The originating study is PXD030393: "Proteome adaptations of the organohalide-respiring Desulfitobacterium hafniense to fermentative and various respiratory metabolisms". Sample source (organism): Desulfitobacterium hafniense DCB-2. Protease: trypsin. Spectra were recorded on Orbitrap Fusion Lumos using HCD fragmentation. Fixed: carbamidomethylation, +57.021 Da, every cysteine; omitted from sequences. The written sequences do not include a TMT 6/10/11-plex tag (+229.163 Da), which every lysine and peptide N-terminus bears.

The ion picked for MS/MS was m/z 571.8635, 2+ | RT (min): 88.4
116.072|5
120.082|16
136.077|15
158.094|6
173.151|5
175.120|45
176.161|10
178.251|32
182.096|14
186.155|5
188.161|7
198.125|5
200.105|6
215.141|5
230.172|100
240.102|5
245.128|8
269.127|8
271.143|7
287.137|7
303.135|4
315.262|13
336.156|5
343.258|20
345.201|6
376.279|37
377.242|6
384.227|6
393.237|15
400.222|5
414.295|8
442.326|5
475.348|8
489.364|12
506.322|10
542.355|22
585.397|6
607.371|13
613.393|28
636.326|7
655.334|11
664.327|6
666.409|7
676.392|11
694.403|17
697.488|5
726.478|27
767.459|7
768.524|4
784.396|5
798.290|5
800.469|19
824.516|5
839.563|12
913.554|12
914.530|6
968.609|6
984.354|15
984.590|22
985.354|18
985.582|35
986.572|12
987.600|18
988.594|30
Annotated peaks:
175.120,y1+ +R
800.469,y7+
343.258,b1+ +L
414.295,b2+ +A
542.355,b3+ +Q
613.393,b4+ +A
726.478,b5+ +L
839.563,b6+ +L
968.609,b7+ +E
158.094,y1-NH3+
287.137,y2-NH3+
400.222,y3-NH3+
315.262,a1+
585.397,a4+
271.143,internal AQA
384.227,internal AQAL
230.172,tag ion
Best match: LAQALLER, 99%
Chemical formula: C48[13C]4H92N13[15N]O14
Calculated mass: 1141.7022 Da
Matched intensity: 39%
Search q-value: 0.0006
Protein: Single-stranded-DNA-specific exonuclease RecJ (Dhaf_3611, B8FQU1)
Taxon: Desulfitobacterium hafniense